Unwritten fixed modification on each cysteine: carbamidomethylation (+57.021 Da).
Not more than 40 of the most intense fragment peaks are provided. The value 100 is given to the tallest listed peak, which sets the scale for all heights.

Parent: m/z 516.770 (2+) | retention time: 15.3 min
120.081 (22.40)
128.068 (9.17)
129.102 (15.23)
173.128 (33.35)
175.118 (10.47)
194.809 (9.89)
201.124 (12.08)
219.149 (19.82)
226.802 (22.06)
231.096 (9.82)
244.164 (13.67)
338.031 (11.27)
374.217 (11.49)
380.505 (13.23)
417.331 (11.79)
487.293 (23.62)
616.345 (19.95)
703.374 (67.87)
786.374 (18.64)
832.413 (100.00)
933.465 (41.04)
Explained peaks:
  175.118 y1 +R
  374.217 y3 +AQ
  487.293 y4 +L
  616.345 y5 +E
  703.374 y6 +S
  832.413 y7 +E
  933.465 y8 +T
  201.124 b2 +VT
  173.128 a2
  231.096 internal-TE
Best hit: VTESELAQR
Estimated confidence: very strong, 99%
Runners-up: none
Elemental formula: C42H73N13O17 | Share of listed intensity explained: 66% | Bond coverage: 7 of 8 | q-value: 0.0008

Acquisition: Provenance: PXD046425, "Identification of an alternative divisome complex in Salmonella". The sample derives from Salmonella enterica subsp. enterica serovar Typhimurium str. SL1344. Sample conditions: strain: SL1344; material: membrane protein pull-down; genotype: deletion of PBP3SAL; medium: LB pH 4.6; time: mid-exponential phase; extract: NP-40 solubilised membrane proteins. Digestion: trypsin. Data acquired on Orbitrap Exploris 240.